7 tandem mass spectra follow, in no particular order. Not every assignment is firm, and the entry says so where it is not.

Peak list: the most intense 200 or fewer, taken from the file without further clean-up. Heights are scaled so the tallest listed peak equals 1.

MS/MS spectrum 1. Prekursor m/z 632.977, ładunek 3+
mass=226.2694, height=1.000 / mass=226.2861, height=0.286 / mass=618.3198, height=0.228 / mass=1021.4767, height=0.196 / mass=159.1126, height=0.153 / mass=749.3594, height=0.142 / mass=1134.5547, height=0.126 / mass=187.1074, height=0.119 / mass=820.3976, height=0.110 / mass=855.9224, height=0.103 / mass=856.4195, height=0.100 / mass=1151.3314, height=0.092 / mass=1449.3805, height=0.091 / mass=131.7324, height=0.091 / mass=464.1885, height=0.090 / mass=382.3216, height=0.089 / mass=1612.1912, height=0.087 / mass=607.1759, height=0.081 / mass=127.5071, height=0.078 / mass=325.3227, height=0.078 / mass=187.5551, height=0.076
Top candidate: VSPDGGHLLSNAMDNTLR (90%)
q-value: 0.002
Protein: Uncharacterized protein (CHLRE_06g255400v5, A0A2K3DMA3)
Assignments: 618.32 is y5+ | 1021.48 is y9+ | 159.11 is a2+ | 749.36 is y6+ | 1134.55 is y10+ | 187.11 is b2+ | 820.40 is y7+ | 464.19 is internal-PDGGH

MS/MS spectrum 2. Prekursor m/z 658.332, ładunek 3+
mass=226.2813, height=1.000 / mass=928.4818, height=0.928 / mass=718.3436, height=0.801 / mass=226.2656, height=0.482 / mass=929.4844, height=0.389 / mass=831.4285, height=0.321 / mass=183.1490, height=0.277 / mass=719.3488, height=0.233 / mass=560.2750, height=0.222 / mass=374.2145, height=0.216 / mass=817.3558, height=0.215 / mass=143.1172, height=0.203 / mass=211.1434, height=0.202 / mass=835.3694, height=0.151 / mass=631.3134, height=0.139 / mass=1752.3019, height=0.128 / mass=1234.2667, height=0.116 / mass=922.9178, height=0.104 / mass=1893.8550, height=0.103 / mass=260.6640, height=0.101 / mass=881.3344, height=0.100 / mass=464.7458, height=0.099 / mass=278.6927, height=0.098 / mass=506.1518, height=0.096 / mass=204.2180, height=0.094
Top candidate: AVTM(ox)MSPTPLPLSAADAQR (45%); or AVTMM(ox)SPTPLPLSAADAQR (40%)
Protein: Eukaryotic translation initiation factor 3 subunit A (CHLRE_13g564250v5, A0A2K3CZ51)
Assignments under the best match: 928.48 is y9+ | 718.34 is y7+ | 929.48 is y9+ iso1 | 831.43 is y8+ | 183.15 is internal-PL-CO | 719.35 is y7+ iso1 | 560.28 is y5+ | 374.21 is y3+ | 817.36 is b8-H2O+ | 143.12 is a2+ | 211.14 is internal-PL | 835.37 is b8+ | 631.31 is y6+ | 464.75 is y9++

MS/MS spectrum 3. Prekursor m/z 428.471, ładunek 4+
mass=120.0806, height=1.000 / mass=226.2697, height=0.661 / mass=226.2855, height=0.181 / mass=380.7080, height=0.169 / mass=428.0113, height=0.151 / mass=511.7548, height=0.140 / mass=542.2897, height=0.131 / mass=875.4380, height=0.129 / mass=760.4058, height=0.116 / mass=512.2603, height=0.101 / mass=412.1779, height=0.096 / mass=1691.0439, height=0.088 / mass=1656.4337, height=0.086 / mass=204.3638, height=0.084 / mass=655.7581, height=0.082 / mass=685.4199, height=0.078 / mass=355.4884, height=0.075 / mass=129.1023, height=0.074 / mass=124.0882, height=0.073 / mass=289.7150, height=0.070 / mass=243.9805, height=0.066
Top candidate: KGDQLFFDWRPSSK (90%)
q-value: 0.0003
Protein: Eukaryotic translation initiation factor 3 subunit 7 (CHLRE_05g242300v5, A0A2K3DSI2)
Assignments: 120.08 is immonium F | 380.71 is y6++ | 511.75 is y8++ | 542.29 is b5+ | 875.44 is y7+ | 760.41 is y6+ | 512.26 is y8++ iso1 | 412.18 is b4-NH3+ | 129.10 is y1-H2O+

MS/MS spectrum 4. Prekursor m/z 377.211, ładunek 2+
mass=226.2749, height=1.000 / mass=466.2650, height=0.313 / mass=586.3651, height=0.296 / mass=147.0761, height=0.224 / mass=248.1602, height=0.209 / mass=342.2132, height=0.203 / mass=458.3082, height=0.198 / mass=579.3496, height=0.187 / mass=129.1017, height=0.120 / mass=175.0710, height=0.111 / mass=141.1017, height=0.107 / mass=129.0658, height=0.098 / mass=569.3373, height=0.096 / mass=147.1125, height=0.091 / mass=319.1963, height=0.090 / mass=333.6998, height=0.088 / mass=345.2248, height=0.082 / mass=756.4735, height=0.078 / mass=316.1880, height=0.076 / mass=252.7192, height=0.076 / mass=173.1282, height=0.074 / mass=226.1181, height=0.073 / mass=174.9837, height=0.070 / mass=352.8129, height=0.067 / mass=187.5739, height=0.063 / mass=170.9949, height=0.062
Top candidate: SSLFATK (99%)
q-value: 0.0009
Protein: C2 NT-type domain-containing protein (CHLRE_09g392655v5, A0A2K3DEA8)
Assignments: 466.27 is y4+ | 147.08 is a2+ | 248.16 is y2+ | 579.35 is y5+ | 129.10 is y1-H2O+ | 175.07 is b2+ | 147.11 is y1+ | 319.20 is y3+

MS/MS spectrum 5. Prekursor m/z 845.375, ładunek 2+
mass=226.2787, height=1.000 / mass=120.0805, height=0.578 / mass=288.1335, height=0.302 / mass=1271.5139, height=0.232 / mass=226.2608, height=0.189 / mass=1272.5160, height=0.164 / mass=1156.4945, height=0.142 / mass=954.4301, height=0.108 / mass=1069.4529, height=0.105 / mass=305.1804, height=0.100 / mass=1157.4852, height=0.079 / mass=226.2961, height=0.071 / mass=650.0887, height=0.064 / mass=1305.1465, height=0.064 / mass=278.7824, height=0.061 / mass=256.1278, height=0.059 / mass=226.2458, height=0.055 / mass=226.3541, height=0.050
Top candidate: GTFLDSDC(cam)FDQVGTK (90%)
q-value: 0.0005
Protein: Calcium/calmodulin-dependent protein kinase II association-domain domain-containing protein (CHLRE_16g661750v5, A0A2K3CTJ7)
Assignments: 120.08 is immonium F | 288.13 is b3-H2O+ | 1271.51 is y11+ | 1272.52 is y11+ iso1 | 1156.49 is y10+ | 954.43 is y8+ | 1069.45 is y9+ | 305.18 is y3+

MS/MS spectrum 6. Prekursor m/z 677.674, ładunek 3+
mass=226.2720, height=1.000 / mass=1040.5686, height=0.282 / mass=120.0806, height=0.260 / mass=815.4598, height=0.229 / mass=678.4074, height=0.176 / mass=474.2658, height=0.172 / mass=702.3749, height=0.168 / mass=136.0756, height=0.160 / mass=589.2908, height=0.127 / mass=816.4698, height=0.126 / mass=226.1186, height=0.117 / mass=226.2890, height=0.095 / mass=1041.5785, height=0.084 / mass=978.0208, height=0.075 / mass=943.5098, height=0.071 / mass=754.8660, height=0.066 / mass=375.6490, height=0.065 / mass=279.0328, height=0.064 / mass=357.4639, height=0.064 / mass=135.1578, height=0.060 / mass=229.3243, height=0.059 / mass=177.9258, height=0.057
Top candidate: LTYTSDYFPQLLDLGER (90%)
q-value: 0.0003
Protein: glutamate--tRNA ligase (CHLRE_11g467547v5, A8JF35)
Assignments: 1040.57 is y9+ | 120.08 is immonium F | 815.46 is y7+ | 474.27 is y4+ | 702.37 is y6+ | 136.08 is immonium Y | 589.29 is y5+ | 816.47 is y7+ iso1 | 226.12 is internal-PQ | 1041.58 is y9+ iso1 | 943.51 is y8+

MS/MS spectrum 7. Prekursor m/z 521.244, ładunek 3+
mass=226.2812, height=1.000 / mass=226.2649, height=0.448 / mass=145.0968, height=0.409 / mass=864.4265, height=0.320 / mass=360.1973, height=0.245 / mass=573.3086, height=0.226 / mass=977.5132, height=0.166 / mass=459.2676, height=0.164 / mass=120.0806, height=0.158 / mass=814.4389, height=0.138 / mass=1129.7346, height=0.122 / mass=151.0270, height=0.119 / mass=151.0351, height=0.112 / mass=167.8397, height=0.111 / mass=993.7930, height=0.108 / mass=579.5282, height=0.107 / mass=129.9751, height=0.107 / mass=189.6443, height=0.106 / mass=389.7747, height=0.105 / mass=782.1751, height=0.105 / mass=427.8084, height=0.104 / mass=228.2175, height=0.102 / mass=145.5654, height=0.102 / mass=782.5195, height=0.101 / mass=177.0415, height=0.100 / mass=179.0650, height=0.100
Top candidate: TAC(cam)DHLSGFNVANR (90%)
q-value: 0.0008
Protein: Uncharacterized protein (CHLRE_03g158950v5, A8J7F5)
Assignments: 145.10 is a2+ | 864.43 is y8+ | 360.20 is y3+ | 573.31 is y5+ | 977.51 is y9+ | 459.27 is y4+ | 120.08 is immonium F

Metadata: Organisms in this study: Synechocystis sp. PCC 6803 and Chlamydomonas reinhardtii. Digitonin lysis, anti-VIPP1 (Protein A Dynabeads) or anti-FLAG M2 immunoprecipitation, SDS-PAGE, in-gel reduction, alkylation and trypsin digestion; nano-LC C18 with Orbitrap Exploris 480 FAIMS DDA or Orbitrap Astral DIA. The sample: extract: co-immunoprecipitation eluate, in-gel trypsin digest. The digesting enzyme was trypsin. Peptide fragmentation: HCD.